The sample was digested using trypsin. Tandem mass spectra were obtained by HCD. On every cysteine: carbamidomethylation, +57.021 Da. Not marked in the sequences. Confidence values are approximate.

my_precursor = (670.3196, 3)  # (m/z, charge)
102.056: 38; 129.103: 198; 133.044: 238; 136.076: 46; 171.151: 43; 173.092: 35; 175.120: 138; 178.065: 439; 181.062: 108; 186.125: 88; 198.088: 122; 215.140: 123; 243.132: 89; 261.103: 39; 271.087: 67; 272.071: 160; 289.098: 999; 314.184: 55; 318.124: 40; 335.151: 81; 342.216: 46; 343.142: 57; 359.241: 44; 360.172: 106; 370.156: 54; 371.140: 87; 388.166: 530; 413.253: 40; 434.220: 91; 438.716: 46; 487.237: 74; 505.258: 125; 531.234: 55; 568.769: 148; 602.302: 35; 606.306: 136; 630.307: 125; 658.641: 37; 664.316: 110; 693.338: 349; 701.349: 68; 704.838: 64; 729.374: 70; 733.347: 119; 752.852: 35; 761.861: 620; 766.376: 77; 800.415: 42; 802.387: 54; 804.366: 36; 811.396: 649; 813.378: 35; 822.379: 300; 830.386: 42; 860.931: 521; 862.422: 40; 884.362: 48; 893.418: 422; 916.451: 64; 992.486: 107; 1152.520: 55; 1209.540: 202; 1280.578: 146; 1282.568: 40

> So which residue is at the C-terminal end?
It is arginine (R).

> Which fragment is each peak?
175.12,y1+ +R
335.15,y2+ +C
434.22,y3+ +V
505.26,y4+ +A
606.31,y5+ +T
693.34,y6+ +S
822.38,y7+ +E
893.42,y8+ +A
992.49,y9+ +V
1152.52,y10+ +C
1209.54,y11+ +G
1280.58,y12+ +A
704.84,y13++ +K
733.35,y14++ +G
761.86,y15++ +G
811.40,y16++ +V
860.93,y17++ +V
289.10,b2+ +CQ
388.17,b3+ +V
487.24,b4+ +V
729.37,b7+ +GGK
800.42,b8+ +A
752.85,b15++
318.12,y2-NH3+
804.37,y7-H2O+
802.39,y16-H2O++
916.45,y18-NH3++
271.09,b2-H2O+
272.07,b2-NH3+
370.16,b3-H2O+
371.14,b3-NH3+
133.04,a1+
261.10,a2+
360.17,a3+
664.32,parent-H2O+++
173.09,int(TA)
186.13,int(GK)
314.18,int(GGKA)
342.22,int(VGGK)
102.06,immonium E

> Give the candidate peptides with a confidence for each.
1) CQVVGGKAGCVAESTAVCR	confident

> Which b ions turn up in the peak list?
b2, b3, b4, b7, b8 and b15.

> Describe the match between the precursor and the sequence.
m/z calculated: 670.3169. Resulting error: +4.0 ppm.

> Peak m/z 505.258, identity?
At m/z 505.258 the ion is y4+, which denotes the last 4 residues (AVCR), charge 1+.